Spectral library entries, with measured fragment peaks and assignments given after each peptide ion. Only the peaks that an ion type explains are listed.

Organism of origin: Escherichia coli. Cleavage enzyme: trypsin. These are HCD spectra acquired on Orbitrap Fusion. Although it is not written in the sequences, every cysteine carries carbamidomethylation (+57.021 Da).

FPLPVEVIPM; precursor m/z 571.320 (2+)
120.081 9 immonium F
247.111 100 y2+
326.171 6 int. PVE
358.213 2 b3+
407.265 3 int. PLPV
425.239 10 int. PVEV
536.307 3 int. PLPVE
538.322 6 int. PVEVI
683.375 2 b6+
754.449 3 a7+
782.443 8 b7+
895.523 7 b8+
ID confidence: 98%